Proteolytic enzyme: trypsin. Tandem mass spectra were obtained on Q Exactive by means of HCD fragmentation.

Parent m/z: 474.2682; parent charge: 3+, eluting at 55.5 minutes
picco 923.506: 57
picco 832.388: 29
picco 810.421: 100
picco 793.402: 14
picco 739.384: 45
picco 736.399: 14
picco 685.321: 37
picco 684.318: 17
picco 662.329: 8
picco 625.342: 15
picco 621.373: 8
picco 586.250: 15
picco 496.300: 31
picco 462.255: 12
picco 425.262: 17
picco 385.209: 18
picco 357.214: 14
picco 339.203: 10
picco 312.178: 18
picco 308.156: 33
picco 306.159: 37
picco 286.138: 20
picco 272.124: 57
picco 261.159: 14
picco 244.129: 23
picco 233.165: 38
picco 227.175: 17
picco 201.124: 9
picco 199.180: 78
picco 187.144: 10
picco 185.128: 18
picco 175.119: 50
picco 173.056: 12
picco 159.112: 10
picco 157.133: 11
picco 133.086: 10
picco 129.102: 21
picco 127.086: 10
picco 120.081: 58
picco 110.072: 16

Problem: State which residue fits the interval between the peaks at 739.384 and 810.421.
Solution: Gap of 71.037 observed, consistent with residue mass 71.037 for alanine (A).

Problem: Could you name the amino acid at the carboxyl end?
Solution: The residue is arginine (R).

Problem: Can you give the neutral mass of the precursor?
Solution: Taking the proton mass 1.00728 off the m/z and then multiplying by 3 gives 1419.783 Da.

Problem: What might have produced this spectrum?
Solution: ILDGVIANEALHR (very high)

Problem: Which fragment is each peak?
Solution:
- 175.12: y(1)
- 312.18: y(2)
- 425.26: y(3)
- 496.30: y(4)
- 625.34: y(5)
- 739.38: y(6)
- 810.42: y(7)
- 923.51: y(8)
- 462.26: y(8)²⁺
- 227.18: b(2)
- 793.40: y(7)-NH3
- 199.18: a(2)
- 157.13: internal-IA-CO
- 173.06: internal-DG
- 185.13: internal-IA
- 272.12: internal-DGV
- 286.14: internal-LDG
- 385.21: internal-LDGV
- 110.07: Imm-H